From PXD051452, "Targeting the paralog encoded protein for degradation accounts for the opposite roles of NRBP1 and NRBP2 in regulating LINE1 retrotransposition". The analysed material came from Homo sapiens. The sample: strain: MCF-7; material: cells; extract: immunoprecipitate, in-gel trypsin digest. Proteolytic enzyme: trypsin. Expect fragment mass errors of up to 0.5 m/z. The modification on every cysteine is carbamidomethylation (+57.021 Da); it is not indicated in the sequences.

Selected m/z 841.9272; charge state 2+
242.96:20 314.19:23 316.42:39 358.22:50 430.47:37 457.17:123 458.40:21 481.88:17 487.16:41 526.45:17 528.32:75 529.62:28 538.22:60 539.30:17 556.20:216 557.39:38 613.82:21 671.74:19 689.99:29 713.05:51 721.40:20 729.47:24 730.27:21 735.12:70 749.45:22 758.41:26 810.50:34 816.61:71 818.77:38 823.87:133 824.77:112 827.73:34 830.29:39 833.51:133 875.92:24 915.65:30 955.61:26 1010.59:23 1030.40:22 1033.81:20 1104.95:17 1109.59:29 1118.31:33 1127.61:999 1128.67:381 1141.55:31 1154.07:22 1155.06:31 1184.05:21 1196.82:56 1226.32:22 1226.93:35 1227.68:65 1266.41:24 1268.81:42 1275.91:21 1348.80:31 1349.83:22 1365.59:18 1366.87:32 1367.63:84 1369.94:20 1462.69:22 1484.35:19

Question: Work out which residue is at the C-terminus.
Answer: K, that is, lysine.

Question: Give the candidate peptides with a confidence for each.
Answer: VDVE[Methyl]VPDVSLEGPEGK - 90%

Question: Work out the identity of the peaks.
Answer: 430.47 y4+ | 729.47 y7+ | 816.61 y8+ | 915.65 y9+ | 1127.61 y11+ | 1226.93 y12+ | 1369.94 y13+ | 735.12 y14++ | 314.19 b3+ | 457.17 b4+ | 556.20 b5+ | 1196.82 b11+ | 1109.59 y11-H2O+ | 528.32 a5+ | 557.39 b5+ isotope | 1128.67 y11+ isotope

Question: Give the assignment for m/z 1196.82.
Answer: That peak, m/z 1196.82, is b11+: the first 11 residues (VDVEVPDVSLE), charge 1+.

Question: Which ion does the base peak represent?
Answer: mz=1127.61; ion=y11+; description=the last 11 residues (PDVSLEGPEGK), charge 1+